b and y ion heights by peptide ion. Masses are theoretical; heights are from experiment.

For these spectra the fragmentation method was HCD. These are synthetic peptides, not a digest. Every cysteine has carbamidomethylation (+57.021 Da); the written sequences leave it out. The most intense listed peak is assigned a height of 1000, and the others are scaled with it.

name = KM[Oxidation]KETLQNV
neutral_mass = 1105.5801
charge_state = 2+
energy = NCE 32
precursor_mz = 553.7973
ProductMz | Int. | ion
---: | ---: | ---:
118.09 | 266 | y1
232.13 | 1000 | y2
276.14 | 238 | b2
374.21 | 192 | b6++
404.23 | 139 | b3
438.24 | 466 | b7++
495.26 | 413 | b8++
533.28 | 139 | b4
634.32 | 203 | b5
747.41 | 738 | b6
831.46 | 342 | y7
875.47 | 565 | b7
978.49 | 175 | y8

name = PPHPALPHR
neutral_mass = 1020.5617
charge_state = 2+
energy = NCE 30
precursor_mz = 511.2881
ProductMz | Int. | ion
---: | ---: | ---:
175.12 | 195 | y1
195.11 | 57 | b2
332.17 | 118 | b3
345.71 | 159 | y6++
409.23 | 38 | y3
414.24 | 570 | y7++
462.76 | 155 | y8++
522.31 | 28 | y4
593.35 | 41 | y5
690.40 | 1000 | y6
827.46 | 122 | y7

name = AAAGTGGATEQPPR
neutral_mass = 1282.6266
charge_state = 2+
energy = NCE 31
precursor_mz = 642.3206
ProductMz | Int. | ion
---: | ---: | ---:
143.08 | 276 | b2
175.12 | 81 | y1
214.12 | 165 | b3
271.14 | 130 | b4
272.17 | 110 | y2
369.22 | 754 | y3
372.19 | 94 | b5
497.28 | 173 | y4
507.25 | 105 | y10++
571.28 | 141 | y12++
626.33 | 136 | y5
727.37 | 437 | y6
798.41 | 233 | y7
855.43 | 408 | y8
912.45 | 1000 | y9
1013.50 | 260 | y10
1070.52 | 337 | y11
1141.56 | 138 | y12

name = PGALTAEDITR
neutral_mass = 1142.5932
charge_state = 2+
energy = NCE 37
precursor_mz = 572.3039
ProductMz | Int. | ion
---: | ---: | ---:
155.08 | 815 | b2
175.12 | 657 | y1
226.12 | 1000 | b3
339.20 | 87 | b4
389.25 | 212 | y3
504.28 | 133 | y4
633.32 | 116 | y5
704.36 | 349 | y6
805.41 | 657 | y7
989.53 | 154 | y9
1046.55 | 340 | y10

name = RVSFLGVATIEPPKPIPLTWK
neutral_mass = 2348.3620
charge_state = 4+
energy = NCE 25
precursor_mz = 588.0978
ProductMz | Int. | ion
---: | ---: | ---:
147.11 | 26 | y1
302.18 | 26 | b5++
322.69 | 31 | y5++
330.70 | 82 | b6++
333.19 | 21 | y2
343.21 | 13 | b3
380.23 | 177 | b7++
415.75 | 97 | b8++
427.76 | 23 | y7++
434.24 | 22 | y3
466.27 | 61 | b9++
490.28 | 317 | b4
507.30 | 17 | y13+++
530.98 | 52 | y14+++
540.33 | 23 | y9++
564.00 | 21 | y15+++
588.86 | 905 | y10++
603.36 | 179 | b5
644.38 | 241 | y5
653.38 | 195 | y11++
660.38 | 861 | b6
709.92 | 282 | y12++
759.45 | 338 | b7
760.45 | 804 | y13++
795.97 | 1000 | y14++
796.96 | 423 | b15++
830.49 | 90 | b8
845.50 | 53 | y15++
853.50 | 20 | b16++
854.51 | 49 | y7
874.01 | 204 | y16++
931.54 | 39 | b9
1176.71 | 29 | y10

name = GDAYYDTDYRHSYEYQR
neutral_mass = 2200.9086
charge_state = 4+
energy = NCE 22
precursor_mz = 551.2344
ProductMz | Int. | ion
---: | ---: | ---:
173.06 | 159 | b2
175.12 | 5 | y1
244.09 | 103 | b3
303.18 | 2 | y2
379.68 | 2 | y5++
407.16 | 15 | b4
423.19 | 4 | y6++
434.54 | 47 | y9+++
466.24 | 10 | y3
472.88 | 4 | y10+++
491.72 | 3 | y7++
506.56 | 39 | y11+++
544.91 | 105 | y12+++
569.77 | 4 | y8++
570.22 | 2 | b5
595.28 | 14 | y4
599.26 | 1000 | y13+++
651.30 | 44 | y9++
653.61 | 582 | y14+++
677.29 | 671 | y15+++
685.25 | 2 | b6
708.82 | 16 | y10++
715.64 | 5 | y16+++
758.35 | 8 | y5
759.34 | 48 | y11++
816.86 | 69 | y12++
845.38 | 9 | y6
898.39 | 76 | y13++
979.92 | 3 | y14++